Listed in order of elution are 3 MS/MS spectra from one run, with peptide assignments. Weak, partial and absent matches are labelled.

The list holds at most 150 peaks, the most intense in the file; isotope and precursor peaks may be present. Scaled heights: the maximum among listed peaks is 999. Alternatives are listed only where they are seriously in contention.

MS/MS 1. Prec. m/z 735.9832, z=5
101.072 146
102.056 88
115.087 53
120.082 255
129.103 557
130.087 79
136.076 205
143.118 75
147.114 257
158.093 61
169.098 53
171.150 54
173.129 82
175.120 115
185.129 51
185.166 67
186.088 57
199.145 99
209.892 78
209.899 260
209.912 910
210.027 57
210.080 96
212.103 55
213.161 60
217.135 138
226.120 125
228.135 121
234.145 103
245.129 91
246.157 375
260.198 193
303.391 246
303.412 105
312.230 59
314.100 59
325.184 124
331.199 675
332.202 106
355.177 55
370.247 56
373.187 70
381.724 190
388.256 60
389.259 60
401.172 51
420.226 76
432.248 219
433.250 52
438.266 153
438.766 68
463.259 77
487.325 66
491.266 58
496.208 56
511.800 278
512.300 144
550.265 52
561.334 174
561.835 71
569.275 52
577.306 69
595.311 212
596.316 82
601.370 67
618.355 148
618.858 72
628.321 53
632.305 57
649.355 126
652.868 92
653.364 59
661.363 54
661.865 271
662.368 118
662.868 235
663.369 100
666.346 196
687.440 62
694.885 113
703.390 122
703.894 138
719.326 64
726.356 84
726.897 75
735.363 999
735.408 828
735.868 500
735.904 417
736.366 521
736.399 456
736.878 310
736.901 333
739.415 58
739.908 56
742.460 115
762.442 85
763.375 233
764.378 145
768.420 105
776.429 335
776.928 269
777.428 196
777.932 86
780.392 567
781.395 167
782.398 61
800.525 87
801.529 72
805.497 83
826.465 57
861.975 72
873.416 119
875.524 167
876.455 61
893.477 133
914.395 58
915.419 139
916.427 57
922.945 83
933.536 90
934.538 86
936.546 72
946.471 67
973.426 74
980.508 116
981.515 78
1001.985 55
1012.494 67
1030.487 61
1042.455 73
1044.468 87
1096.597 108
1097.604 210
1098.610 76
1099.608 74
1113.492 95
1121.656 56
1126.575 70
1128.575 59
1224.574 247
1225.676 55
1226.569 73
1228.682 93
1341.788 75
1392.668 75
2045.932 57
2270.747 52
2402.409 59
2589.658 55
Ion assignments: 147.11 y1 +K | 234.15 y2 +S | 331.20 y3 +P | 432.25 y4 +T | 595.31 y5 +Y | 666.35 y6 +A | 780.39 y7 +N | 893.48 y8 +L | 980.51 y9 +S | 1224.57 y11 +DE | 1392.67 y13 +PA | 1012.49 y19^2+ | 649.36 b6 | 325.18 b6^2+ | 762.44 b7 +L | 381.72 b7^2+ | 875.52 b8 +I | 438.27 b8^2+ | 511.80 b9^2+ +F | 1121.66 b10 +V | 561.33 b10^2+ | 618.36 b11^2+ +N | 776.43 b15^2+ | 129.10 y1-18 | 130.09 y1-17 | 577.31 y5-18 | 876.46 y8-17 | 652.87 b12-18^2+ | 703.39 b13-18^2+ | 158.09 int. NA-28 | 169.10 int. PA | 186.09 int. NA | 228.14 int. QV | 420.23 int. AGYK | 496.21 int. PDPAD | 101.07 Imm-Q | 102.06 Imm-E | 120.08 Imm-F | 136.08 Imm-Y | 332.20 y3 iso1 | 433.25 y4 iso1 | 438.77 b8^2+ iso1 | 512.30 b9^2+ iso1 | 561.84 b10^2+ iso1 | 596.32 y5 iso1 | 618.86 b11^2+ iso1 | 653.36 b12-18^2+ iso1 | 703.89 b13-18^2+ iso1 | 776.93 b15^2+ iso1 | 777.43 b15^2+ iso2 | 777.93 b15^2+ iso3 | 781.40 y7 iso1 | 782.40 y7 iso2 | 981.52 y9 iso1
Shortlist:
1. RQVAGHLIFVNSTAGVAGYKPDPADESLNAYTPSK isolated at M+2 [near certain, 99%]
Elemental formula: C163H253N45O52
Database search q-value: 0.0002

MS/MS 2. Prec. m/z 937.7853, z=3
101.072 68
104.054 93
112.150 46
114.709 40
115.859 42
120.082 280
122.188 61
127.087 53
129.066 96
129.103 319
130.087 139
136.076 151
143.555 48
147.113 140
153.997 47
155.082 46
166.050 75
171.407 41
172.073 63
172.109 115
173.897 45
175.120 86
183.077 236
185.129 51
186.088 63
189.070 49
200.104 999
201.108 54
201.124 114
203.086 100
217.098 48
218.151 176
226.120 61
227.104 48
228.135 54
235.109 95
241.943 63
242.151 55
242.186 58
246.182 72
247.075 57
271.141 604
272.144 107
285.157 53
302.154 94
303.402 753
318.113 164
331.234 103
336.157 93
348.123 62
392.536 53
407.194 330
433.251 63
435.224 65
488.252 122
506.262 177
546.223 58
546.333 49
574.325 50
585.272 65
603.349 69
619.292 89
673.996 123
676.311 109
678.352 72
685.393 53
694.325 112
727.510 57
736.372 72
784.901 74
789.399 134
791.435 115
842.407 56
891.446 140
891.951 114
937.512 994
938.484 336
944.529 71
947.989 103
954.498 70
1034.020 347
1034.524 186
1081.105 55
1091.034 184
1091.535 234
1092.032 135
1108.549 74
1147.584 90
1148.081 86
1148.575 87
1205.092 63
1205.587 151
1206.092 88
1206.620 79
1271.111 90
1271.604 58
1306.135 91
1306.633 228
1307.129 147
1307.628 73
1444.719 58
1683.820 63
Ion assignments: 147.11 y1 +K | 218.15 y2 +A | 331.23 y3 +L | 546.33 y6 +SGA | 603.35 y7 +G | 944.53 y10 +RGQ | 1206.62 y12 +FD | 891.45 y17^2+ | 947.99 y18^2+ +L | 1034.02 y20^2+ +GN[Deamidated] | 1205.59 y23^2+ +DLD | 1271.11 y24^2+ +M | 1306.63 y25^2+ +A | 200.10 b2 +AQ | 271.14 b3 +A | 129.10 y1-18 | 130.09 y1-17 | 201.12 y2-17 | 183.08 b2-17 | 172.11 a2 | 129.07 int. GA | 185.13 int. AL | 186.09 int. GQ | 203.09 int. AM | 242.15 int. GAL | 247.08 int. MD | 318.11 int. AMD | 101.07 Imm-Q | 104.05 Imm-M | 120.08 Imm-F | 201.11 b2 iso1 | 272.14 b3 iso1 | 891.95 y17^2+ iso1 | 1034.52 y20^2+ iso1 | 1206.09 y23^2+ iso1 | 1271.60 y24^2+ iso1 | 1307.13 y25^2+ iso1 | 1307.63 y25^2+ iso2
Shortlist:
1. AQAMDLDGN[Deamidated]LVDDFVFDRGQGSGALAK [likely, 75%]
2. AQAMDLDGNLVDDFVFDRGQGSGALAK isolated at M+1 [long shot, 10%]
3. none of these [long shot, 15%]
The 1 Da shift has two readings: isotope or deamidation.

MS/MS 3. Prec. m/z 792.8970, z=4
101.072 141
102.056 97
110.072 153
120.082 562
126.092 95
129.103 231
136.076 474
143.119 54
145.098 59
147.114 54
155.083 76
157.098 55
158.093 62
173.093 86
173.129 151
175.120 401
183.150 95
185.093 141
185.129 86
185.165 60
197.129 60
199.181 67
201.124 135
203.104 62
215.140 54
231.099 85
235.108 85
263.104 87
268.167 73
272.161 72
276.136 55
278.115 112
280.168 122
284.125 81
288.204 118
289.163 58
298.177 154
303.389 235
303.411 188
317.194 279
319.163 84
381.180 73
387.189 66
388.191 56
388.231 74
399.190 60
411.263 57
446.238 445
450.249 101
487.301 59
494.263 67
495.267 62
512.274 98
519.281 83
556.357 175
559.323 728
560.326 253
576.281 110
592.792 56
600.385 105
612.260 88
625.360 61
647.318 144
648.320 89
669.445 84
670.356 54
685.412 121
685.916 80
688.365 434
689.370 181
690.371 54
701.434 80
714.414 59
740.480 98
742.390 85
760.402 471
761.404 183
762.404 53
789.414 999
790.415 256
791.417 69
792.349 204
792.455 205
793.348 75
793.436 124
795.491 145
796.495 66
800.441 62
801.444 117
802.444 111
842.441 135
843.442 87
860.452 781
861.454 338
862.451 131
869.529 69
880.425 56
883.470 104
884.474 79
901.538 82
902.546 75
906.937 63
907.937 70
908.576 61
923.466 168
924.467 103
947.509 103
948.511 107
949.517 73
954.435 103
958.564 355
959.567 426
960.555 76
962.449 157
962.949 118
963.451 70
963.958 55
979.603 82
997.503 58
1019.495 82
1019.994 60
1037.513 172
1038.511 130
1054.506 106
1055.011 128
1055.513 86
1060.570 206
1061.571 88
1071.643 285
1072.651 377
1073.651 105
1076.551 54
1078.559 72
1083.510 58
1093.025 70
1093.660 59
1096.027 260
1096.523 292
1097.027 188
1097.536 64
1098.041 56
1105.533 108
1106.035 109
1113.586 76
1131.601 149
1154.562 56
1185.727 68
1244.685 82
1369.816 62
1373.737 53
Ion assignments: 175.12 y1 +R | 317.19 y3 +AA | 446.24 y4 +E | 559.32 y5 +I | 280.17 y5^2+ | 688.37 y6 +E | 789.41 y7 +T | 860.45 y8 +A | 1060.57 y10 +TV | 1131.60 y11 +A | 1244.69 y12 +I | 576.28 b5 | 647.32 b6 +A | 760.40 b7 +I | 923.47 b8 +Y | 1037.51 b9 +N | 592.79 b10^2+ +F | 962.45 b16^2+ | 1054.51 b18^2+ +IA | 1154.56 b20^2+ +TV | 158.09 y1-17 | 670.36 y6-18 | 842.44 y8-18 | 1113.59 y11-18 | 742.39 b7-18 | 1019.50 b9-18 | 1096.03 b19-18^2+ | 145.10 int. AT-28 | 155.08 int. AT-18 | 173.09 int. AT | 173.13 int. TV-28 | 185.13 int. AI | 201.12 int. TV | 203.10 int. TE-28 | 231.10 int. TE | 272.16 int. ATV | 276.14 int. QF | 278.12 int. YN | 450.25 int. HQIA | 101.07 Imm-Q | 102.06 Imm-E | 110.07 Imm-H | 120.08 Imm-F | 136.08 Imm-Y | 560.33 y5 iso1 | 648.32 b6 iso1 | 689.37 y6 iso1 | 690.37 y6 iso2 | 761.40 b7 iso1 | 762.40 b7 iso2 | 790.42 y7 iso1 | 791.42 y7 iso2 | 843.44 y8-18 iso1 | 861.45 y8 iso1 | 862.45 y8 iso2 | 924.47 b8 iso1 | 962.95 b16^2+ iso1 | 963.45 b16^2+ iso2 | 963.96 b16^2+ iso3 | 1038.51 b9 iso1 | 1055.01 b18^2+ iso1 | 1055.51 b18^2+ iso2 | 1061.57 y10 iso1 | 1096.52 b19-18^2+ iso1 | 1097.03 b19-18^2+ iso2 | 1097.54 b19-18^2+ iso3
Shortlist:
1. KQFGDAIYNFQSMQHQIATVATEIEAAR isolated at M+1 [very likely, 85%]
2. none of these [long shot, 15%]
Elemental formula: C139H215N39O44S

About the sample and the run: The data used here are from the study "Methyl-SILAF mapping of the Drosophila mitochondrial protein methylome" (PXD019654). Species sampled: Drosophila melanogaster. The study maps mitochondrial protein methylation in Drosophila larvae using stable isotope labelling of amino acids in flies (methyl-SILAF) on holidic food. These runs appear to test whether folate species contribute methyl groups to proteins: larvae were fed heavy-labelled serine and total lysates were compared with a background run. Digestion: trypsin. Peptides were fragmented with HCD.